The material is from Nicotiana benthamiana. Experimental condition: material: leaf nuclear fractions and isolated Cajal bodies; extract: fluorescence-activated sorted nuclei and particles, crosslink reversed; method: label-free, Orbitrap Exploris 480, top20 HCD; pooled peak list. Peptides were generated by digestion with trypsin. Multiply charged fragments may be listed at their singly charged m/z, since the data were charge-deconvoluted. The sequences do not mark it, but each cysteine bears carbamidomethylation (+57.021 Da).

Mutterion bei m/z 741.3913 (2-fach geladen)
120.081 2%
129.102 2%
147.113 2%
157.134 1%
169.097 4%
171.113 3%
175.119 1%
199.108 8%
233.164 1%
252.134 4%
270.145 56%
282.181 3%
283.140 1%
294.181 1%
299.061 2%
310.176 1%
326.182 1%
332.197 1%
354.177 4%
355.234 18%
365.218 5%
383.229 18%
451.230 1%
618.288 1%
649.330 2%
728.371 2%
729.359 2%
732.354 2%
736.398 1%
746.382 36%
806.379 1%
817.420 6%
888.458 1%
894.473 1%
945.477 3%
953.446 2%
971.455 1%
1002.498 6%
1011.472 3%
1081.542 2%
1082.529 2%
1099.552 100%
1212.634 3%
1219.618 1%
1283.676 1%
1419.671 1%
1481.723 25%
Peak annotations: 1099.552 y12, 270.145 b3, 746.382 y7, 355.234 a4, 383.229 b4, 199.108 b2, 1002.498 y11, 817.420 y8, 365.218 b4-H2O, 354.177 internal PGGAA, 169.097 internal PA, 252.134 b3-H2O, 945.477 y10, 282.181 internal PAI, 1212.634 y13, 171.113 a2, 1081.542 y12-H2O, 120.081 immonium F, 1082.529 y12-NH3, 649.330 y6, 729.359 y7-NH3, 129.102 y1-H2O, 147.113 y1, 728.371 y7-H2O, 283.140 internal PGGA, 1283.676 y14, 451.230 internal PGGAAP, 888.458 y9, 294.181 y2, 736.398 b9
Match: TPAIPGGAAPPGSNFK - firm
Modified residues: none
Chemical formula: C67H104N18O20
Precursor mass error: +0.4 ppm
Bond coverage: 11 of 15
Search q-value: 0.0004